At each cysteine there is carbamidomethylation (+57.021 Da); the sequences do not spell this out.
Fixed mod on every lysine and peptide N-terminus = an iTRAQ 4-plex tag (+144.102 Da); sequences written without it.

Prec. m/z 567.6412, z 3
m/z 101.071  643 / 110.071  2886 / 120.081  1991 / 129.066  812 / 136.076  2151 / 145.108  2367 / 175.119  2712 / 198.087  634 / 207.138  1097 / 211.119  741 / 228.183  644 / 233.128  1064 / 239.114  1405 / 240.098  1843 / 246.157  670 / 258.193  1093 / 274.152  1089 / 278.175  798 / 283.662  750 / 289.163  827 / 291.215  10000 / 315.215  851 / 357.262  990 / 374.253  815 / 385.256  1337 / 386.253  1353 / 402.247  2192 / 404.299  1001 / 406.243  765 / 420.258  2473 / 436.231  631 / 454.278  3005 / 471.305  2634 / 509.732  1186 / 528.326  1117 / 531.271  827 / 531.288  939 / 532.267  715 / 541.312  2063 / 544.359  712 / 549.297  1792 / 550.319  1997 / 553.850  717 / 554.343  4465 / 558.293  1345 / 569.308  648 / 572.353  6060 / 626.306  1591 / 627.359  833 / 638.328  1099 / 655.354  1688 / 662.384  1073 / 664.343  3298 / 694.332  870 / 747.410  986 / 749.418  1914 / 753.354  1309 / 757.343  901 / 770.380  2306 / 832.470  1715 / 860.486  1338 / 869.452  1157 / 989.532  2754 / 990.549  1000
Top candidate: LVNTPYVDNSYK
Est. probability: 0.99
Formula: C72[13C]6H121N17[15N]2O23 | Calculated mass: 1699.9025 Da | Explained intensity: 43% | Bonds covered: 10 of 11 | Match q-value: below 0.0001 | Protein: Serine beta-lactamase-like protein LACTB, mitochondrial (Lactb, Q9EP89) | Taxon: Mus musculus | Order not shown by the fragments: P5-Y6
Peak labels:
136.076 imm(Y)
145.108 cleaved tag
258.193 b1+
291.215 y1+
357.262 b2+
454.278 y2+
471.305 b3+
541.312 y3+
544.359 a4+
554.343 b4-H2O+
572.353 b4+
638.328 y4-NH3+
655.354 y4+
753.354 y5-NH3+
770.380 y5+
832.470 b6+
869.452 y6+

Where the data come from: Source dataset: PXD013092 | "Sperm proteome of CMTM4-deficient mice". The sample is from Mus musculus. The sample: material: sperm; itraq mix: Cmtm4 knockout and wild type. Proteins were digested with trypsin. These spectra were measured on Q Exactive.